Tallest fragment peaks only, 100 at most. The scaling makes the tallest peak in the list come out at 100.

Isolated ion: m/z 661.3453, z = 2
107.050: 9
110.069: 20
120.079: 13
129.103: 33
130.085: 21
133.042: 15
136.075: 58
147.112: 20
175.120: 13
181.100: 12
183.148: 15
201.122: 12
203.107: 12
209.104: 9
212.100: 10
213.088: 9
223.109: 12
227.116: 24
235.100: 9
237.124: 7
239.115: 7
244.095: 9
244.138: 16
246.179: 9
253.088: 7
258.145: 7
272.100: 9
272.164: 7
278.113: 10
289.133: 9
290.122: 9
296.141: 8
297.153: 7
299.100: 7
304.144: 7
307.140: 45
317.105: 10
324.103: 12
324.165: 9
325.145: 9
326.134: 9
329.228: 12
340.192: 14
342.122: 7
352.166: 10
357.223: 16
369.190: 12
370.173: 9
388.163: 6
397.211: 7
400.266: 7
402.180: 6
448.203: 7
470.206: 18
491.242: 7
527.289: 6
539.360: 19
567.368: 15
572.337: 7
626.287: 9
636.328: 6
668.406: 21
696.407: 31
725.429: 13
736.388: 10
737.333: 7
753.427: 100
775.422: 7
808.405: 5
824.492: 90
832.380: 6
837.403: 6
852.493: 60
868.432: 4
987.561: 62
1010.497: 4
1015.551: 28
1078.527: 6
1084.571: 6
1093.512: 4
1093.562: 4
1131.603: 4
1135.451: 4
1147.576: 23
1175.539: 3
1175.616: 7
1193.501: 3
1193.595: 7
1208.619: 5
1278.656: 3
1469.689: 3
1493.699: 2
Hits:
- SRLPIEGVYC[Carbamidomethyl]K	0.90
Mods: carbamidomethylation on C10
Formula: C58H96N16O17S
Precursor mass error: -7.5 ppm
Matched intensity: 58%
Cleavages seen: 9 of 10
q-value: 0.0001
Neutral mass: 1320.676 Da
Fragment annotation: 147.112 y1+, 307.140 y2+, 470.206 y3+, 626.287 y5+, 868.432 y7+, 244.138 b2+, 357.223 b3+, 567.368 b5+, 696.407 b6+, 753.427 b7+, 852.493 b8+, 1015.551 b9+, 129.103 y1-H2O+, 130.085 y1-NH3+, 289.133 y2-H2O+, 290.122 y2-NH3+, 737.333 y6-H2O+, 227.116 b2-NH3+, 340.192 b3-NH3+, 736.388 b7-NH3+, 329.228 a3+, 668.406 a6+, 725.429 a7+, 824.492 a8+, 987.561 a9+, 133.042 C(cam) immonium, 136.075 Y immonium

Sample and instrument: Species of origin: Oryctolagus cuniculus cuniculus. The sample: strain: paternal line R; material: spermatozoa. Peptides were produced with trypsin as the protease. Instrument: TripleTOF 5600.